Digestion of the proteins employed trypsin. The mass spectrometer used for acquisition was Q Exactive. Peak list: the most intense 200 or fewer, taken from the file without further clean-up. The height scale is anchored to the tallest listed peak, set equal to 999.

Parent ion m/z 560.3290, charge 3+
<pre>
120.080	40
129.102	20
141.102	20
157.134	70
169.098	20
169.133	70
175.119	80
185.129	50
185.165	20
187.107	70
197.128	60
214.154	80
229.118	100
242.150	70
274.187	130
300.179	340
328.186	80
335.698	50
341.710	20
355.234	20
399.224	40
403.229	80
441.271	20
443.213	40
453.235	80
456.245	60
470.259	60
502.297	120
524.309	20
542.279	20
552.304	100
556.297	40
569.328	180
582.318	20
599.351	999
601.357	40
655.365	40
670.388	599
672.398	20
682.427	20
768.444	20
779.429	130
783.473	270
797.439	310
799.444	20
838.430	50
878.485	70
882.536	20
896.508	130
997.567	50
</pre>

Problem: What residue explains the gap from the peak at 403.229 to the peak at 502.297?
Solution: Here the gap is 99.068, a match for valine (V) with its residue mass of 99.068.

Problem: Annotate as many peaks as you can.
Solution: 175.119 -> y1+ +R; 274.187 -> y2+ +V; 403.229 -> y3+ +E; 502.297 -> y4+ +V; 599.351 -> y5+ +P; 300.179 -> y5++; 670.388 -> y6+ +A; 335.698 -> y6++; 783.473 -> y7+ +I; 882.536 -> y8+ +V; 997.567 -> y9+ +D; 242.150 -> b2+ +QI; 355.234 -> b3+ +L; 470.259 -> b4+ +D; 569.328 -> b5+ +V; 797.439 -> b7+ +ID; 896.508 -> b8+ +V; 453.235 -> b4-NH3+; 552.304 -> b5-NH3+; 779.429 -> b7-H2O+; 214.154 -> a2+; 141.102 -> int. AP-CO; 157.134 -> int. IA-CO; 169.098 -> int. AP; 169.133 -> int. PV-CO; 185.129 -> int. IA; 197.128 -> int. PV; 229.118 -> int. LD; 328.186 -> int. LDV; 399.224 -> int. DVIA; 441.271 -> int. ILDV; 443.213 -> int. DVID

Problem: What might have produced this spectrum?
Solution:
1) QILDVIDVIAPVEVR	0.99

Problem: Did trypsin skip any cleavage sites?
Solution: None were missed.

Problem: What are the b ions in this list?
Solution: b2, b3, b4, b5, b7 and b8.